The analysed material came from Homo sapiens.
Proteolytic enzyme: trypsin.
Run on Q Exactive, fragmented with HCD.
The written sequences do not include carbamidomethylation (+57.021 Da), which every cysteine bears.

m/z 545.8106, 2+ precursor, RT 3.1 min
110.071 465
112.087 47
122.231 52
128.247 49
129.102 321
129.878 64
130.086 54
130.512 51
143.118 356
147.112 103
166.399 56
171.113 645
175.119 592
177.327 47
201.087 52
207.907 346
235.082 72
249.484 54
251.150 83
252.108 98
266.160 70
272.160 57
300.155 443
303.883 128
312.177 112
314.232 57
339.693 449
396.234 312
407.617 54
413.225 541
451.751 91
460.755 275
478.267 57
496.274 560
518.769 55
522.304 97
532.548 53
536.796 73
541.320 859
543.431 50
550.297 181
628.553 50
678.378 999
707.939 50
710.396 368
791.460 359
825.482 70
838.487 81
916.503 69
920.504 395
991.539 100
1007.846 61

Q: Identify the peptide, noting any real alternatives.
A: VAELHKTHR, high, 99%

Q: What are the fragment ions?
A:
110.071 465 H immonium
112.087 47 R-17 immonium
122.231 52 unassigned
128.247 49 unassigned
129.102 321 unassigned
129.878 64 unassigned
130.086 54 unassigned
130.512 51 unassigned
143.118 356 a2
147.112 103 unassigned
166.399 56 unassigned
171.113 645 b2
175.119 592 y1
177.327 47 unassigned
201.087 52 internal-AE
207.907 346 unassigned
235.082 72 unassigned
249.484 54 unassigned
251.150 83 internal-LH
252.108 98 unassigned
266.160 70 internal-HK
272.160 57 a3
300.155 443 b3
303.883 128 unassigned
312.177 112 y2
314.232 57 unassigned
339.693 449 y5(2+)
396.234 312 y6(2+)
407.617 54 unassigned
413.225 541 y3
451.751 91 y7-18(2+)
460.755 275 y7(2+)
478.267 57 unassigned
496.274 560 y8(2+)
518.769 55 unassigned
522.304 97 a5
532.548 53 unassigned
536.796 73 unassigned
541.320 859 y4
543.431 50 unassigned
550.297 181 b5
628.553 50 unassigned
678.378 999 y5
707.939 50 unassigned
710.396 368 unassigned
791.460 359 y6
825.482 70 unassigned
838.487 81 unassigned
916.503 69 b8
920.504 395 y7
991.539 100 y8
1007.846 61 unassigned

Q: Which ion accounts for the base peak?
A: For m/z 678.378, the assignment is y5: the last 5 residues (HKTHR), charge 1+.